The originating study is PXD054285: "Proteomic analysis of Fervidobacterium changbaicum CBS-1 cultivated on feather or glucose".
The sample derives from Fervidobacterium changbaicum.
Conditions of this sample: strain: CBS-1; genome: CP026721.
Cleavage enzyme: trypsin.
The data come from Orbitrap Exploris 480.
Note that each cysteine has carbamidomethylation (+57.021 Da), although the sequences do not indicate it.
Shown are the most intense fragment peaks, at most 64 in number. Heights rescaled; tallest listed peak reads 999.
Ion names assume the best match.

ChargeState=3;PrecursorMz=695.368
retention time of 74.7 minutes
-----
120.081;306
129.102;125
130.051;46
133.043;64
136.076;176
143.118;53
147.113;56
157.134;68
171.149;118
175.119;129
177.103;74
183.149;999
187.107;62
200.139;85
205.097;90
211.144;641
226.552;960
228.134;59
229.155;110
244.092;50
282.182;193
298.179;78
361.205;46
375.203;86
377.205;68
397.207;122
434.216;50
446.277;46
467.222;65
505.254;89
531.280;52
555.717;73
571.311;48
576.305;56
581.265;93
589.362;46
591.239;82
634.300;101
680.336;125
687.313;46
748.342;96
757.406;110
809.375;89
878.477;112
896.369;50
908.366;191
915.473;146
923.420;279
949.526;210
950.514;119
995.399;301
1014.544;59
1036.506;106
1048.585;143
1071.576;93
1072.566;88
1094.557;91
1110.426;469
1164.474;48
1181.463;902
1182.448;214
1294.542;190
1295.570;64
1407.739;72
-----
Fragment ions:
  147.113 y1 +K
  377.205 y3 +TE
  589.362 y5 +LV
  878.477 y8 +STT
  949.526 y9 +A
  1048.585 y10 +V
  467.222 b4
  581.265 b5 +N
  680.336 b6 +V
  809.375 b7 +E
  923.420 b8 +N
  1036.506 b9 +I
  129.102 y1-H2O
Likeliest peptide: HSLENVENIVASTTLVTEK
Confidence in the match: 90%
Modified residues: none
Formula: C89H150N24O33
Theoretical neutral mass: 2083.0797 Da
Intensity explained: 15%
Bond coverage: 11 of 18
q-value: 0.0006
Measured neutral mass: 2083.082 Da